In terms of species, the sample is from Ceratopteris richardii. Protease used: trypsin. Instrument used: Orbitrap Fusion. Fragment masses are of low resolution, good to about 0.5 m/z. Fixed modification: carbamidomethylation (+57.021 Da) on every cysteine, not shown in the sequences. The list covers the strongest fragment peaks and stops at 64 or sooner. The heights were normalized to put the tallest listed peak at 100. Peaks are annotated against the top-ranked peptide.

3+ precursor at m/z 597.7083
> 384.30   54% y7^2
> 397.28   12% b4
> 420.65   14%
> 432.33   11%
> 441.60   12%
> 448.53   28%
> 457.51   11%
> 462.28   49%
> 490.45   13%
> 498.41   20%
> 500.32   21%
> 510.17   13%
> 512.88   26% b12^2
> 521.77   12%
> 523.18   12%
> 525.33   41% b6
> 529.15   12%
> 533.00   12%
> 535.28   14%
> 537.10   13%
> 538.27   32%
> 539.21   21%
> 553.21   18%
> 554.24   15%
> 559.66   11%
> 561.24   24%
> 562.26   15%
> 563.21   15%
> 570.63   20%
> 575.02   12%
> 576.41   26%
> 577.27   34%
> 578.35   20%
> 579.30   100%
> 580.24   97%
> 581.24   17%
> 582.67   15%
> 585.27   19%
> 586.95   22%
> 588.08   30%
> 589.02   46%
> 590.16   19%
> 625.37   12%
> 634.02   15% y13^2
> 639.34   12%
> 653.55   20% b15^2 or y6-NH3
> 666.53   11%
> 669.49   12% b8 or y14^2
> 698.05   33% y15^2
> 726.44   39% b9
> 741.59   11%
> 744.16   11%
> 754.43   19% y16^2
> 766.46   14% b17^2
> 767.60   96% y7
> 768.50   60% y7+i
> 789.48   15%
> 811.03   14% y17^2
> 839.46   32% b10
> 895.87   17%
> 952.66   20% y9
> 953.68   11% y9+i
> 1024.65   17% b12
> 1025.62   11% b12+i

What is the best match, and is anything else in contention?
{"VALLGASGGIGQPLALLLK": "99%"}

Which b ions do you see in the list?
b4, b6, b9, b10, b12 and b17.

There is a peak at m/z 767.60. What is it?
That peak, m/z 767.60, is y7: the last 7 residues (PLALLLK), charge 1+.

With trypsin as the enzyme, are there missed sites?
No.